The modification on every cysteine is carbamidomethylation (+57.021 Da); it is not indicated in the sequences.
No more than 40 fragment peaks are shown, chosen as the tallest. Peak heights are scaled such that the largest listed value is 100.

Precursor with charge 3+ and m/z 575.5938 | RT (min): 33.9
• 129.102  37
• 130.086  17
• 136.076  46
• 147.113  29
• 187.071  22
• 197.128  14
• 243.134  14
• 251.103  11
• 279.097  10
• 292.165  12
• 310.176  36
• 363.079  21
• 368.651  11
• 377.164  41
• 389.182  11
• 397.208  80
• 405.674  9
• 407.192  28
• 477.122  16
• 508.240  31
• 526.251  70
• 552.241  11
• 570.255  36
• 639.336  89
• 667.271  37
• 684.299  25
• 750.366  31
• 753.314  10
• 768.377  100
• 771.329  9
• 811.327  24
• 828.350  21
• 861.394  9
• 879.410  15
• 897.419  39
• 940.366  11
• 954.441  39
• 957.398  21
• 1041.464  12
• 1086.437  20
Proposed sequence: KYDYNSGEELESYK (99%)
Molecular formula: C76H109N17O29 | Calculated mass: 1723.7577 Da | Intensity explained: 94% | Protein match: Serine-threonine kinase receptor-associated protein (STRAP, Q9Y3F4) | Protein's organism: Homo sapiens | Order not shown by the fragments: K1-Y2
Fragment annotation: 147.11 is y1+, 310.18 is y2+, 397.21 is y3+, 526.25 is y4+, 639.34 is y5+, 768.38 is y6+, 897.42 is y7+, 954.44 is y8+, 1041.46 is y9+, 292.17 is b2+, 407.19 is b3+, 570.26 is b4+, 684.30 is b5+, 771.33 is b6+, 828.35 is b7+, 957.40 is b8+, 1086.44 is b9+, 129.10 is y1-H2O+, 130.09 is y1-NH3+, 508.24 is y4-H2O+, 750.37 is y6-H2O+, 879.41 is y7-H2O+, 389.18 is b3-H2O+, 552.24 is b4-H2O+, 667.27 is b5-NH3+, 753.31 is b6-H2O+, 377.16 is b6-H2O++, 811.33 is b7-NH3+, 405.67 is b7-H2O++, 940.37 is b8-NH3+, 187.07 is int GE, 243.13 is int EL, 251.10 is int SY, 279.10 is int YD, 136.08 is immonium Y

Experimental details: The sample under study is from Homo sapiens. Method used for fragmentation: HCD.